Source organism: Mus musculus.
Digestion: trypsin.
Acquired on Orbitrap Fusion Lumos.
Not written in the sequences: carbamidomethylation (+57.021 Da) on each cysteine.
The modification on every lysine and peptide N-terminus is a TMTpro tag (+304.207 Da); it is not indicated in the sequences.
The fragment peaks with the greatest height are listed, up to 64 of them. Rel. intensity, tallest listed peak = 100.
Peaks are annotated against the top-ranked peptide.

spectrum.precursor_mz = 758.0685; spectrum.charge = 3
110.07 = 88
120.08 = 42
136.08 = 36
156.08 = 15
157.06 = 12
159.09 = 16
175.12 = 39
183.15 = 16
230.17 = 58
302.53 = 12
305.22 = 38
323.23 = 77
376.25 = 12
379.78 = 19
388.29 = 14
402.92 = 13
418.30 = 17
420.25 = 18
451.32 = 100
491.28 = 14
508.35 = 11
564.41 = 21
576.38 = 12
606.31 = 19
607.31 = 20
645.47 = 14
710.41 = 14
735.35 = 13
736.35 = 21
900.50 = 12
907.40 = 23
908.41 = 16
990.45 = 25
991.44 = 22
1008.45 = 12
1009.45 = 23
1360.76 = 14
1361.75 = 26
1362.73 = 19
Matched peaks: y1 at 451.32; y2 at 564.41; b1 at 420.25; b2 at 491.28; b3 at 606.31; b4 at 735.35; b6 at 907.40; b7 at 1008.45; b7-H2O at 990.45; intact tag at 305.22
ID: DADEGDTLANSSDLLK (prob. 99%)
Mods: only the fixed ones; Error: +4.8 ppm; Matched intensity: 28%; Backbone bonds with an ion: 8 of 15; Organism: Mus musculus; Measured neutral mass: 2271.184 Da; Order not shown by the fragments: G5-D6, L8-L14